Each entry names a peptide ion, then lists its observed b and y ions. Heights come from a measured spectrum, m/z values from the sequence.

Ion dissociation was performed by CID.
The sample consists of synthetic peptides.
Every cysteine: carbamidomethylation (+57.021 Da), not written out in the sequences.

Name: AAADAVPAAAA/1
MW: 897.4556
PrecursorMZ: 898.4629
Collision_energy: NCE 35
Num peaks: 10
329.146 2 b(4)
400.219 89 y(5)
499.287 24 y(6)
570.325 7 y(7)
596.304 4 b(7)
667.341 12 b(8)
685.352 1 y(8)
738.378 76 b(9)
756.389 2 y(9)
809.415 100 b(10)

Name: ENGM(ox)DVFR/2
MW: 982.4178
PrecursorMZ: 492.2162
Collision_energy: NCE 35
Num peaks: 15
175.119 11 y(1)
244.093 3 b(2)
322.187 100 y(2)
342.163 3 y(5)^2+
370.673 12 y(6)^2+
421.256 13 y(3)
427.695 3 y(7)^2+
448.150 5 b(4)
536.283 24 y(4)
563.177 1 b(5)
662.245 3 b(6)
683.318 3 y(5)
740.340 14 y(6)
809.313 2 b(7)
854.383 3 y(7)

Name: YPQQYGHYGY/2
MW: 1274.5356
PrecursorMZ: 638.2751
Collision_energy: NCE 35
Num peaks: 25
182.081 3 y(1)
239.103 7 y(2)
261.123 6 b(2)
298.627 2 y(5)^2+
380.158 4 y(6)^2+
389.182 6 b(3)
402.166 19 y(3)
437.696 42 b(7)^2+
444.188 2 y(7)^2+
508.217 7 y(8)^2+
517.241 11 b(4)
519.227 37 b(8)^2+
539.225 25 y(4)
547.738 74 b(9)^2+
556.743 100 y(9)^2+
596.246 29 y(5)
680.304 8 b(5)
737.325 14 b(6)
759.310 27 y(6)
874.384 56 b(7)
887.368 12 y(7)
1015.427 11 y(8)
1037.448 5 b(8)
1094.469 9 b(9)
1112.480 4 y(9)

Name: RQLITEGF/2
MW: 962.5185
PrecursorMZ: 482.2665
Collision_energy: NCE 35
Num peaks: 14
166.086 36 y(1)
223.108 41 y(2)
285.167 4 b(2)
352.150 16 y(3)
371.216 2 b(6)^2+
398.251 13 b(3)
399.727 25 b(7)^2+
453.198 73 y(4)
511.335 100 b(4)
566.282 10 y(5)
612.383 33 b(5)
679.366 4 y(6)
741.425 67 b(6)
798.447 60 b(7)

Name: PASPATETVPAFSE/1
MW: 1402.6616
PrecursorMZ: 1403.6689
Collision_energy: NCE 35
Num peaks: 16
424.219 3 b(5)
525.267 3 b(6)
550.251 22 y(5)
649.319 5 y(6)
654.309 25 b(7)
750.367 3 y(7)
755.357 14 b(8)
854.425 100 b(9)
879.409 2 y(8)
951.478 6 b(10)
980.457 3 y(9)
1022.515 12 b(11)
1148.547 28 y(11)
1169.584 43 b(12)
1235.579 12 y(12)
1256.616 22 b(13)

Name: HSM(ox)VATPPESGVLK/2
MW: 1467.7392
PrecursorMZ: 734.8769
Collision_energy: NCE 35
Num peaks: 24
225.098 5 b(2)
260.197 6 y(2)
372.134 5 b(3)
416.287 2 y(4)
471.202 13 b(4)
503.319 11 y(5)
542.239 13 b(5)
555.748 3 b(11)^2+
605.282 3 b(12)^2+
632.361 1 y(6)
643.287 31 b(6)
661.824 2 b(13)^2+
666.347 4 y(13)^2+
826.467 100 y(8)
927.515 35 y(9)
966.435 6 b(9)
998.552 37 y(10)
1053.467 1 b(10)
1097.620 23 y(11)
1110.488 3 b(11)
1209.557 9 b(12)
1244.656 21 y(12)
1322.641 9 b(13)
1331.688 8 y(13)